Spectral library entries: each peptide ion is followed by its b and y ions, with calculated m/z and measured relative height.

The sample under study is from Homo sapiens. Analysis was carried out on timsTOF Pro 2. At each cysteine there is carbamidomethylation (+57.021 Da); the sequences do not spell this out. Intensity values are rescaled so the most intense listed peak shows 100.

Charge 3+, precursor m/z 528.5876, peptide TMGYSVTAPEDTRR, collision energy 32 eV
"432.268","70" = y3;
"473.241","100" = y8^2+;
"522.775","66" = y9^2+;
"566.291","8" = y10^2+;
"676.334","82" = y12^2+;
"676.337","78" = y5;
"773.390","76" = y6;
"844.427","40" = y7;
"945.475","38" = y8;
"1044.543","17" = y9

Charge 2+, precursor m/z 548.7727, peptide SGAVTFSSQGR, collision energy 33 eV
"216.098","100" = b3;
"447.231","56" = y4;
"534.263","47" = y5;
"681.331","41" = y6;
"782.379","71" = y7;
"881.448","80" = y8

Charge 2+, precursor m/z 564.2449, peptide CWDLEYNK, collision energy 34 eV
"261.156","100" = y2;
"424.219","32" = y3;
"462.144","40" = b3;
"575.228","5" = b4;
"666.346","20" = y5;
"781.373","19" = y6;
"967.452","27" = y7

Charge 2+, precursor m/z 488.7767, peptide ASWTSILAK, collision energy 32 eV
"218.150","26" = y2;
"331.234","33" = y3;
"531.350","100" = y5;
"632.398","73" = y6;
"646.320","57" = b6;
"818.477","54" = y7;
"905.509","61" = y8

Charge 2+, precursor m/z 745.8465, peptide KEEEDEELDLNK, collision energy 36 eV
"516.230","64" = b4;
"631.257","54" = b5;
"731.393","28" = y6;
"760.300","70" = b6;
"860.436","42" = y7;
"975.463","63" = y8;
"1002.426","63" = b8;
"1117.453","100" = b9;
"1230.537","19" = b10;
"1233.548","35" = y10